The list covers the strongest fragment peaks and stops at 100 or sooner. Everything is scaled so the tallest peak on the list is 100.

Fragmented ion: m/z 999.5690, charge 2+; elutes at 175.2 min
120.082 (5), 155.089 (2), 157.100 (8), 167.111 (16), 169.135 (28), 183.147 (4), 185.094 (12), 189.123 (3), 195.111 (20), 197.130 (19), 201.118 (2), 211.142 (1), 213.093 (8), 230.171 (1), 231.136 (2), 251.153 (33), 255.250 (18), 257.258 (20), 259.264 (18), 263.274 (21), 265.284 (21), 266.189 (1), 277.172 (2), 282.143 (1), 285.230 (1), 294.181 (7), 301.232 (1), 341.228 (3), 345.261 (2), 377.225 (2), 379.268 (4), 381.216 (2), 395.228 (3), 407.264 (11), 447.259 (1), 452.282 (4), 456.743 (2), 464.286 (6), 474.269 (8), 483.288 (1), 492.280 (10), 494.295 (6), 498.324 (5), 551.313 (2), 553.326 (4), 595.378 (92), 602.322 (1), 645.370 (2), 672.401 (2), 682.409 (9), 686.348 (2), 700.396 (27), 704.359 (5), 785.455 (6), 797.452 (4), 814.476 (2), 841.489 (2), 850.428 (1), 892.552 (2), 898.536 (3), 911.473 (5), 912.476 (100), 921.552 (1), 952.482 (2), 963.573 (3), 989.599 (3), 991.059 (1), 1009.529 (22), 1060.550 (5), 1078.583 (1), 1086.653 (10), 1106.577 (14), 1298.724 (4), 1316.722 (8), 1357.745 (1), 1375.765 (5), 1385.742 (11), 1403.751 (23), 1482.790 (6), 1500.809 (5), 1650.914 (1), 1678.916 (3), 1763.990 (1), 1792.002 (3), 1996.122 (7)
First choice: (+304.21)-FTFPDPPPLSPPVLGL
Match probability: 99%
Calculated monoisotopic mass: 1997.1198 Da
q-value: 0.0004
Observed mass: 1997.123 Da
Specificity: one end was not made by the enzyme
Fragment annotation: 120.082 is imm. F | 169.135 is int(PV-CO) | 183.147 is int(PL-CO) | 189.123 is y2 | 195.111 is int(PP) | 197.130 is int(PV) | 211.142 is int(PL) | 282.143 is int(SPP) | 294.181 is int(PPV) | 395.228 is int(PPLS) | 407.264 is int(PPVL) | 452.282 is b1 | 464.286 is int(PPVLG) | 492.280 is int(PPPLS) | 498.324 is y5 | 553.326 is b2 | 595.378 is y6 | 672.401 is a3 | 682.409 is y7 | 700.396 is b3 | 797.452 is b4 | 892.552 is y9 | 912.476 is b5 | 989.599 is y10 | 991.059 is prec-NH3^2 | 1009.529 is b6 | 1078.583 is a7 | 1086.653 is y11 | 1106.577 is b7 | 1298.724 is y13 | 1316.722 is b9 | 1385.742 is b10-H2O | 1403.751 is b10 | 1482.790 is b11-H2O | 1500.809 is b11 | 1678.916 is b13-H2O | 1792.002 is b14-H2O

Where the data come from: Sample from Cricetulus griseus. Sample details: run type: fraction series; strain: CHO-K1 GS; material: cells; extract: tryptic peptides, high pH reversed-phase fraction; fraction: fraction 4. The digest was prepared with trypsin. Measured on timsTOF Pro.